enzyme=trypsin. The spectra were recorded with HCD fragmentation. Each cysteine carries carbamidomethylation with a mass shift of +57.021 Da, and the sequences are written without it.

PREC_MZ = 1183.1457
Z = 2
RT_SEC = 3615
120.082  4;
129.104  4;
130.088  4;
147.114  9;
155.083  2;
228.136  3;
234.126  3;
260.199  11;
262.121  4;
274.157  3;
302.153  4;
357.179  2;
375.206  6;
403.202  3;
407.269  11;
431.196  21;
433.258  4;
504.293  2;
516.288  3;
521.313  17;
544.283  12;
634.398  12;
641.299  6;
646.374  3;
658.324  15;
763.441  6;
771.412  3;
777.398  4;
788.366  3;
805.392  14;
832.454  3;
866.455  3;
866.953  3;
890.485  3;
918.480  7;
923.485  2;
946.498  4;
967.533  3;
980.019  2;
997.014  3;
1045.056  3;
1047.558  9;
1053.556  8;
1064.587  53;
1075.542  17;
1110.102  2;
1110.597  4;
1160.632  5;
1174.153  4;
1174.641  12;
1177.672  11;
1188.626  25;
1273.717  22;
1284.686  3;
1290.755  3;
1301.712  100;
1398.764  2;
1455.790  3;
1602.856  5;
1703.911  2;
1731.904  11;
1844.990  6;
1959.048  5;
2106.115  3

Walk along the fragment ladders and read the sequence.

Taking the precursor at m/z 1183.1457 with its charge of 2+, we get a neutral mass of 2364.277 Da.

y series (read from the C-terminus; start 19.018, water plus a proton):
y1 147.114: +128.096 = K
y2 260.199: +113.085 = L/I
y3 407.269: +147.070 = F
y4 521.313: +114.044 = N
y5 634.398: +113.085 = L/I
y6 763.441: +129.043 = E
y8 967.533: +204.092 = a mass that would fit F + G
y9 1064.587: +97.054 = P
y10 1177.672: +113.085 = L/I
y11 1290.755: +113.083 = L/I
From the last y ion to the intact peptide (MH+): 1074.53 = an unresolved gap

Reading from the N-terminal end, the b series starts at a proton (1.007):
b(n) 433.258: +432.251 = an unresolved gap
b(n) 646.374: +213.116 = a mass that would fit G + R, or N + V
b(n) 832.454: +186.080 = W
b(n) 946.498: +114.044 = N
b(n) 1075.542: +129.044 = E
b(n) 1188.626: +113.084 = L/I
b(n) 1301.712: +113.086 = L/I
b(n) 1398.764: +97.052 = P
b(n) 1455.790: +57.026 = G
b(n) 1602.856: +147.066 = F
b(n) 1731.904: +129.048 = E
b(n) 1844.990: +113.086 = L/I
b(n) 2106.115: +261.125 = a mass that would fit F + N
From the last b ion to the whole peptide (MH+, less water): 241.16 = a mass that would fit L/I + Q

Putting the steps together: (432.251 Da)(213.116 Da)WNELLPGFELNFLK. This is not a full sequence. L = Leu or Ile.

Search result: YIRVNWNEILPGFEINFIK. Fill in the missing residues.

YIR weighs 432.249, for the gap of 432.251.
VN weighs 213.111, for the gap of 213.116.
Total: 2364.263 Da calculated, 2364.277 Da from the precursor.

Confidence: 99%
Matched peaks: 120.082 [immonium F]; 129.104 [y1-H2O]; 130.088 [y1-NH3]; 147.114 [y1]; 155.083 [PG internal]; 228.136 [IN internal]; 234.126 [NF-CO internal]; 260.199 [y2]; 262.121 [NF internal]; 302.153 [PGF internal]; 357.179 [NEI internal]; 375.206 [INF internal]; 407.269 [y3]; 431.196 [PGFE internal]; 433.258 [b3]; 521.313 [y4]; 544.283 [PGFEI internal]; 634.398 [y5]; 646.374 [b5]; 658.324 [PGFEIN internal]; 763.441 [y6]; 832.454 [b6]; 866.455 [b14++]; 866.953 [b14++ iso1]; 946.498 [b7]; 967.533 [y8]; 980.019 [b16++]; 1047.558 [y9-NH3]; 1053.556 [b17++]; 1064.587 [y9]; 1075.542 [b8]; 1110.102 [b18++]; 1110.597 [b18++ iso1]; 1160.632 [a9]; 1174.153 [parent-H2O++]; 1174.641 [parent-NH3++]; 1177.672 [y10]; 1188.626 [b9]; 1273.717 [a10]; 1284.686 [b10-NH3]; 1290.755 [y11]; 1301.712 [b10]; 1398.764 [b11]; 1455.790 [b12]; 1602.856 [b13]; 1703.911 [a14]; 1731.904 [b14]; 1844.990 [b15]; 2106.115 [b17]